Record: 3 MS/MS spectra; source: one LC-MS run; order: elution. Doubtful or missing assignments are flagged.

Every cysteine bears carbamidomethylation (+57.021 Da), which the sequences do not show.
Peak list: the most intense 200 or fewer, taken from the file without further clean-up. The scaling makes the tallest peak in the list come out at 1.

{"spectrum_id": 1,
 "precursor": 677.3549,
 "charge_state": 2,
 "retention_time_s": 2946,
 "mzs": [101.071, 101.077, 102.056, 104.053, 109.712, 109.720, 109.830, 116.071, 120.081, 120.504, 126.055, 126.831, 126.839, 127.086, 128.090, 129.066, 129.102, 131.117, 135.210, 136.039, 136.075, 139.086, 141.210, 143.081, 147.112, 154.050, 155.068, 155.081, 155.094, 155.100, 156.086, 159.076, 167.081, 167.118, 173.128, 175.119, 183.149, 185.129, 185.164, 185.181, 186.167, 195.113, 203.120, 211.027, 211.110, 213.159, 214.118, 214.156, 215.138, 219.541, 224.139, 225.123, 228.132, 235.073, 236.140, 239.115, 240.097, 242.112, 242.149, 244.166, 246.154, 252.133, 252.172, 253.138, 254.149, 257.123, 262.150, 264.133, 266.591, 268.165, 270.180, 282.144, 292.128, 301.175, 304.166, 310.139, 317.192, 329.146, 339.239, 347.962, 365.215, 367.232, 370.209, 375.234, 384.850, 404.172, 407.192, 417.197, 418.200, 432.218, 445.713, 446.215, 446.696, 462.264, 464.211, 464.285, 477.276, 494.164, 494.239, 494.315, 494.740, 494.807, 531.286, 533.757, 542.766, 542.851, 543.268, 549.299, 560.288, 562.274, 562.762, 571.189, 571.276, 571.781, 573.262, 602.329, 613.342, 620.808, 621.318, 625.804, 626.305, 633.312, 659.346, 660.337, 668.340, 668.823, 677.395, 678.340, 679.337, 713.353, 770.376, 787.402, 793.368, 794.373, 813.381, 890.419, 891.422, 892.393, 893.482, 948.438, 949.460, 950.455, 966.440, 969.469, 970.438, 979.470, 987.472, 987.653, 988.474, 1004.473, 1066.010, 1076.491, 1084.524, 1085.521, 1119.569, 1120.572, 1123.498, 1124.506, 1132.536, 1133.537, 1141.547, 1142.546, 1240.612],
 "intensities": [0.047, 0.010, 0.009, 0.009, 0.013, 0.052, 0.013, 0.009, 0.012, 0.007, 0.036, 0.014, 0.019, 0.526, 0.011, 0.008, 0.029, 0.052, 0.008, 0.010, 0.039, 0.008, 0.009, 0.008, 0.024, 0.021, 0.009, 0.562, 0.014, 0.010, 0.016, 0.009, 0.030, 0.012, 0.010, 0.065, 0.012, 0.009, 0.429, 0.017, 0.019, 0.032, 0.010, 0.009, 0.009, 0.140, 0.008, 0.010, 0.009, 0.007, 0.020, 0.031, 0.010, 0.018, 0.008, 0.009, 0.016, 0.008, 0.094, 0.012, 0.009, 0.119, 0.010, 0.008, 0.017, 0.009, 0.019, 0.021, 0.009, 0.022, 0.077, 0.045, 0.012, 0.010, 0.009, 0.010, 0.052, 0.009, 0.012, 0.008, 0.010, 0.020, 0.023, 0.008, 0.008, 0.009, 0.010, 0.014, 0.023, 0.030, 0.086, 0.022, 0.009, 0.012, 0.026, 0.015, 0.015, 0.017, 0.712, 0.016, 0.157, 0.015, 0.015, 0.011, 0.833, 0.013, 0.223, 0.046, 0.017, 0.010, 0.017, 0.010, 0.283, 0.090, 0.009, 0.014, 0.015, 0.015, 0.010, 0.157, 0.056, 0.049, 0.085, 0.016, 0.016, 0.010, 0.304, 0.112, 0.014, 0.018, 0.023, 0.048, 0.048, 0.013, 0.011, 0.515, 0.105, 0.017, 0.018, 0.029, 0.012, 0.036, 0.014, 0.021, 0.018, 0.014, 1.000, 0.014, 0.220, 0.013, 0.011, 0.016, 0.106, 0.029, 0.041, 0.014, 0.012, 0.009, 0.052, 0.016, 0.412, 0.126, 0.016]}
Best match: LVGPPPDESSISR
P(correct): 0.99
Competing matches: none
Identified fragments: y(1) = 175.119, y(2) = 262.150, y(3) = 375.234, y(4) = 462.264, y(5) = 549.299, y(7) = 793.368, y(8) = 890.419, y(8)²⁺ = 445.713, y(9) = 987.472, y(9)²⁺ = 494.239, y(10) = 1084.524, y(10)²⁺ = 542.766, y(11) = 1141.547, y(11)²⁺ = 571.276, y(12) = 1240.612, y(12)²⁺ = 620.808, b(2) = 213.159, b(3) = 270.180, b(4) = 367.232, b(5) = 464.285, b(10) = 979.470, y(5)-H2O = 531.286, y(9)-H2O = 969.469, y(9)-NH3 = 970.438, y(10)-H2O²⁺ = 533.757, y(11)-H2O²⁺ = 562.274, y(11)-NH3²⁺ = 562.762, b(3)-H2O = 252.172, b(8)-H2O = 787.402, a(2) = 185.164, a(4) = 339.239, internal GP-CO = 127.086, internal GP = 155.081, internal PP-CO = 167.118, internal PP = 195.113, internal GPP = 252.133, internal VGP = 254.149, internal PPD = 310.139, internal PPPD = 407.192, internal ESSI = 417.197, imm E = 102.056, internal GP-CO isotope = 128.090, internal GP isotope = 156.086, a(2) isotope = 186.167, internal GPP isotope = 253.138, y(8)²⁺ isotope = 446.215, y(9)²⁺ isotope = 494.740, y(10)²⁺ isotope = 543.268, y(11)²⁺ isotope = 571.781, y(7) isotope = 794.373, y(8) isotope = 891.422, y(9) isotope = 988.474, y(10) isotope = 1085.521, y(11) isotope = 1142.546

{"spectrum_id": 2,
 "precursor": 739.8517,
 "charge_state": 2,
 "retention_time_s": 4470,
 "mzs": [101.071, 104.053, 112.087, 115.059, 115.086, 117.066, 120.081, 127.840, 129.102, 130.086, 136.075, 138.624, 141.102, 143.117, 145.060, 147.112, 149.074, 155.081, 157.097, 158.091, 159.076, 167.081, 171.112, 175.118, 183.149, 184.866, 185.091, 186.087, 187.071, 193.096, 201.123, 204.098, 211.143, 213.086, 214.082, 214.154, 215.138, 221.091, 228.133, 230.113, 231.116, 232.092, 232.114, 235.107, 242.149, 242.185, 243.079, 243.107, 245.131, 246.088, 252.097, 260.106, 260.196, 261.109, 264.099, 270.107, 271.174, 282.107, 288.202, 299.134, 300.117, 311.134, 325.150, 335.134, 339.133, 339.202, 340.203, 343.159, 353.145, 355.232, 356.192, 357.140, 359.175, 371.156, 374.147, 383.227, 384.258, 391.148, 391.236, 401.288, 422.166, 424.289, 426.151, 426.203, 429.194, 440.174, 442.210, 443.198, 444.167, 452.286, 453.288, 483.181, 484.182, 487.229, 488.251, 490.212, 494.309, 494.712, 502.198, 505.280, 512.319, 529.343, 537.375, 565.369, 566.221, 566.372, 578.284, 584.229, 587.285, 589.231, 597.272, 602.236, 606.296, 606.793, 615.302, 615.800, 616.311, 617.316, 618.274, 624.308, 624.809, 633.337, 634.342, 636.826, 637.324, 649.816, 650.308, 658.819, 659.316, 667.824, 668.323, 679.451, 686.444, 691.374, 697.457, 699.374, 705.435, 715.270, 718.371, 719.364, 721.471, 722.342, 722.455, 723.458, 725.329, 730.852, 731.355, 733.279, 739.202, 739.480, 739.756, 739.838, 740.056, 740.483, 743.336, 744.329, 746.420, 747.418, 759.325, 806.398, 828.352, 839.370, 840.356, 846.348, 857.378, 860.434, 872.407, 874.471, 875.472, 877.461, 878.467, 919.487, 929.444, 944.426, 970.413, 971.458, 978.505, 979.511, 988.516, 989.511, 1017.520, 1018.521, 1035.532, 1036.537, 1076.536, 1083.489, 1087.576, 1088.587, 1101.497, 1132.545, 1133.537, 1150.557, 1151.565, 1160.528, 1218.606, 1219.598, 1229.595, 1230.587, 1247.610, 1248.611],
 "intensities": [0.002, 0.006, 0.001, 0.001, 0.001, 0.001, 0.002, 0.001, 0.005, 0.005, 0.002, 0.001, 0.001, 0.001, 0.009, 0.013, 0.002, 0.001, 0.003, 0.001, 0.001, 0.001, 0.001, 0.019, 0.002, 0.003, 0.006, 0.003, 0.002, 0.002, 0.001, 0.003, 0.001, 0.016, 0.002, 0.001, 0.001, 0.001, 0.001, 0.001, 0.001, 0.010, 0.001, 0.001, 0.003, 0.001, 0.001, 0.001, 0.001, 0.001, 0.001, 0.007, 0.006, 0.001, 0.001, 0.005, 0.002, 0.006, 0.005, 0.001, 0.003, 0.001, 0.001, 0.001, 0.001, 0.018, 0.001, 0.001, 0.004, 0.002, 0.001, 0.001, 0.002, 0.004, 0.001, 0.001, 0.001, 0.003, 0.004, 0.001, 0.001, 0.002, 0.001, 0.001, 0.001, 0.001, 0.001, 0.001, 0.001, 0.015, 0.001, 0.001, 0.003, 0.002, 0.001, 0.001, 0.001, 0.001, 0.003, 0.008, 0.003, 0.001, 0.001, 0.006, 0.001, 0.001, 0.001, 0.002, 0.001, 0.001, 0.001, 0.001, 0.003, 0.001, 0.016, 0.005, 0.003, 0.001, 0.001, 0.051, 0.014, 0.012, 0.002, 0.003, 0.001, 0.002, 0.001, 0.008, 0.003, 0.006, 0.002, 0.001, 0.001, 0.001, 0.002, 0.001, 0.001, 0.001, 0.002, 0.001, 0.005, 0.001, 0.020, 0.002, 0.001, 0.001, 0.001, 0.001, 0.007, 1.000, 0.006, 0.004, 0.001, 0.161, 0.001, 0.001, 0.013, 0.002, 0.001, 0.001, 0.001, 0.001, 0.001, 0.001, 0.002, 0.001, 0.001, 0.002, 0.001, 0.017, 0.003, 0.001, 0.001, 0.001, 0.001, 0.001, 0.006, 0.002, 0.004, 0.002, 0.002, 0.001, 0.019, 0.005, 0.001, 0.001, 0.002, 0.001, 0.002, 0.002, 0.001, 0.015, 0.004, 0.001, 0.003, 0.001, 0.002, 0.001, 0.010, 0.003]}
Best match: SGSPDGTMIQNMIK
P(correct): 0.99
Competing matches: none
Identified fragments: y(1) = 147.112, y(2) = 260.196, y(3) = 391.236, y(4) = 505.280, y(5) = 633.337, y(6) = 746.420, y(7) = 877.461, y(8) = 978.505, y(9) = 1035.532, y(10) = 1150.557, y(11) = 1247.610, y(11)²⁺ = 624.308, y(12)²⁺ = 667.824, b(2) = 145.060, b(3) = 232.092, b(5) = 444.167, b(7) = 602.236, b(8) = 733.279, y(1)-H2O = 129.102, y(1)-NH3 = 130.086, y(2)-H2O = 242.185, y(4)-NH3 = 488.251, y(7)-NH3 = 860.434, y(9)-H2O = 1017.520, y(10)-H2O = 1132.545, y(11)-H2O = 1229.595, y(11)-H2O²⁺ = 615.302, y(12)-H2O²⁺ = 658.819, b(3)-H2O = 214.082, b(4)-H2O = 311.134, b(6)-H2O = 483.181, b(7)-H2O = 584.229, b(8)-H2O = 715.270, b(9)-H2O = 828.352, a(2) = 117.066, a(3) = 204.098, prec-H2O²⁺ = 730.852, internal SP-CO = 157.097, internal GT = 159.076, internal SP-H2O = 167.081, internal SP = 185.091, internal PD = 213.086, internal IQ-CO = 214.154, internal IQ = 242.149, internal QN = 243.107, internal MI = 245.131, internal NM = 246.088, internal PDG = 270.107, internal SPD-H2O = 282.107, internal SPD = 300.117, internal IQN = 356.192, internal GSPD = 357.140, internal NMI = 359.175, internal PDGT = 371.156, internal QNM = 374.147, internal MIQN = 487.229, internal PDGTM = 502.198, imm Q = 101.071, imm M = 104.053, y(11)-H2O²⁺ isotope = 615.800, y(11)²⁺ isotope = 624.809, y(5) isotope = 634.342, y(12)-H2O²⁺ isotope = 659.316, y(12)²⁺ isotope = 668.323, prec-H2O²⁺ isotope = 731.355, y(6) isotope = 747.418, y(7) isotope = 878.467, y(8) isotope = 979.511, y(9)-H2O isotope = 1018.521, y(9) isotope = 1036.537, y(10) isotope = 1151.565, y(11) isotope = 1248.611

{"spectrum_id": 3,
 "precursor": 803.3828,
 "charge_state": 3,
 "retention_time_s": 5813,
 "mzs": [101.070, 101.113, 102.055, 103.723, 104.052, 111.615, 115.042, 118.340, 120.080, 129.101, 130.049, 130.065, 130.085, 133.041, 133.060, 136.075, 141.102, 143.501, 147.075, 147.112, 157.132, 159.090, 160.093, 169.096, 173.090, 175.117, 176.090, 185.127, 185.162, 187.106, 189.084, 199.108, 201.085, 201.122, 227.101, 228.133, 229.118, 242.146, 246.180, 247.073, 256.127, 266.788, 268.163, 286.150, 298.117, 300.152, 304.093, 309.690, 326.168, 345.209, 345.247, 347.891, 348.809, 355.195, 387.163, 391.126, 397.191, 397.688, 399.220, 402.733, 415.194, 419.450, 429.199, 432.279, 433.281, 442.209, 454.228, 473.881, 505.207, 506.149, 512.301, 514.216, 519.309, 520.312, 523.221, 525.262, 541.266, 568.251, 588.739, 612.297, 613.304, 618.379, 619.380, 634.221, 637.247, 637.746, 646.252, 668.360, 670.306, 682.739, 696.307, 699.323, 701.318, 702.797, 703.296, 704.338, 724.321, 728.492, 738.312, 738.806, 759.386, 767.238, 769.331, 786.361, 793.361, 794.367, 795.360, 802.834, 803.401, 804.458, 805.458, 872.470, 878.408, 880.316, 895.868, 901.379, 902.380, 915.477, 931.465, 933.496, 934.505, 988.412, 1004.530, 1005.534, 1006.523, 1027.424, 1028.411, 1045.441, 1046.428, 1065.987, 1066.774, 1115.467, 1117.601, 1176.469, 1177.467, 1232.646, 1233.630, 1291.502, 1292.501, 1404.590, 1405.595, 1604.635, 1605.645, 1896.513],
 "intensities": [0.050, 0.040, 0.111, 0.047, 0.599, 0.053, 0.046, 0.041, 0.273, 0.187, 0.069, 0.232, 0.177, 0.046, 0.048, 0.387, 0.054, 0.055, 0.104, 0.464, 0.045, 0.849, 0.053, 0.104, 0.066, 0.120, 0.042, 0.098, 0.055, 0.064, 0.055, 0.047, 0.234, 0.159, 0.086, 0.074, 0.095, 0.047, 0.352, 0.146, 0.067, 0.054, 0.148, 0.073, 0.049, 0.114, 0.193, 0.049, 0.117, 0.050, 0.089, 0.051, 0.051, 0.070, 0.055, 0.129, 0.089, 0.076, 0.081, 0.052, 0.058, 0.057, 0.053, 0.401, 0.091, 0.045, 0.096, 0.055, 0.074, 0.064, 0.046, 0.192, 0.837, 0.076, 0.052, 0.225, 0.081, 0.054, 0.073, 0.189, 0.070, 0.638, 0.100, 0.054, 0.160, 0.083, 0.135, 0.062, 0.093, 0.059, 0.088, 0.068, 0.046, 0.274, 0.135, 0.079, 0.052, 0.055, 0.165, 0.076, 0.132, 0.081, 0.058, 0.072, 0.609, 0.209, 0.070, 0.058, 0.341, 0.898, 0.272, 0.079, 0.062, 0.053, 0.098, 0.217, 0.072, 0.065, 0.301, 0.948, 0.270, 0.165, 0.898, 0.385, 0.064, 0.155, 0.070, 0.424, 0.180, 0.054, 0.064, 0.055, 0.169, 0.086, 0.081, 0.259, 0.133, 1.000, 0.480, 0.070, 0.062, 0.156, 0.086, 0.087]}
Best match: APVEQSSSDSGMDLAEWVSSVVK
P(correct): 0.80
Competing matches: PAVEQSSSDSGMDLAEWVSSVVK [0.20]
These differ by one swap of neighbours.
Identified fragments for the leading candidate: y(1) = 147.112, y(2) = 246.180, y(3) = 345.247, y(4) = 432.279, y(5) = 519.309, y(6) = 618.379, y(6)²⁺ = 309.690, y(7)²⁺ = 402.733, y(8) = 933.496, y(9) = 1004.530, y(11) = 1232.646, b(2) = 169.096, b(3) = 268.163, b(5) = 525.262, b(6) = 612.297, b(7) = 699.323, b(8) = 786.361, b(9) = 901.379, b(10) = 988.412, b(11) = 1045.441, b(12) = 1176.469, b(13) = 1291.502, b(14) = 1404.590, y(1)-H2O = 129.101, y(1)-NH3 = 130.085, y(8)-H2O = 915.477, b(8)-NH3 = 769.331, b(11)-H2O = 1027.424, b(11)-NH3 = 1028.411, a(2) = 141.102, internal LA-CO = 157.132, internal AE-CO = 173.090, internal LA = 185.127, internal VS = 187.106, internal AE = 201.085, internal VE-CO = 201.122, internal VE = 229.118, internal MD = 247.073, internal WV = 286.150, internal DLA = 300.152, internal GMD = 304.093, internal PVE = 326.168, internal AEW = 387.163, internal DSGM = 391.126, internal EWV = 415.194, internal PVEQ = 454.228, imm Q = 101.070, imm E = 102.055, imm M = 104.052, imm W = 159.090, imm W isotope = 160.093, y(4) isotope = 433.281, y(5) isotope = 520.312, b(6) isotope = 613.304, y(6) isotope = 619.380, b(9) isotope = 902.380, y(8) isotope = 934.505, y(9) isotope = 1005.534, b(12) isotope = 1177.467, b(13) isotope = 1292.501, b(14) isotope = 1405.595

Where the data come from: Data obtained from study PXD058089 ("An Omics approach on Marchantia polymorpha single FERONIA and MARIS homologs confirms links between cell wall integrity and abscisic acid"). Species sampled: Marchantia polymorpha. Recorded for this sample: run type: fraction series; material: thallus with rhizoids; pooled conditions: Tak-1, Tak-2, Mpfer-1, Mpmri-1; extract: strong cation exchange fractionation; fraction: SCX fraction 5. Digestion was done with trypsin. Instrument and fragmentation method: Q Exactive Plus, HCD.